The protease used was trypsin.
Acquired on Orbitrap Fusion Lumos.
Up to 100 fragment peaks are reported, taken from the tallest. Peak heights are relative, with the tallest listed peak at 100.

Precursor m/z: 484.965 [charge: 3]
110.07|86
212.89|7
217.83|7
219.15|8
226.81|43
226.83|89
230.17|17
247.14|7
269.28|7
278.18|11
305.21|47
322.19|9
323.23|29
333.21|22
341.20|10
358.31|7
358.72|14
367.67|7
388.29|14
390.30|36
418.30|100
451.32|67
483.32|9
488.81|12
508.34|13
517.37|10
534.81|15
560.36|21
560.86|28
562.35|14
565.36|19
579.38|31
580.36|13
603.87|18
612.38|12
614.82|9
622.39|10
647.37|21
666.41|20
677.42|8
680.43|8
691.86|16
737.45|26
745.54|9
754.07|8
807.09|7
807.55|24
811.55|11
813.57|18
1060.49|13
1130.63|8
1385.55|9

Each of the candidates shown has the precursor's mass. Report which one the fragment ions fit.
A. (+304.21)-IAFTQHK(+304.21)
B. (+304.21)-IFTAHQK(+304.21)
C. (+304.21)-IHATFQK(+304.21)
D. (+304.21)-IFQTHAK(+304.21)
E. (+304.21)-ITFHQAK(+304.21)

Answer: B, (+304.21)-IFTAHQK(+304.21).

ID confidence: 0.98
Fragment assignments: 110.07 = imm H | 305.21 = whole tag | 358.72 = y3++ | 390.30 = a1 | 418.30 = b1 | 451.32 = y1 | 562.35 = y2-NH3 | 565.36 = b2 | 579.38 = y2 | 666.41 = b3 | 737.45 = b4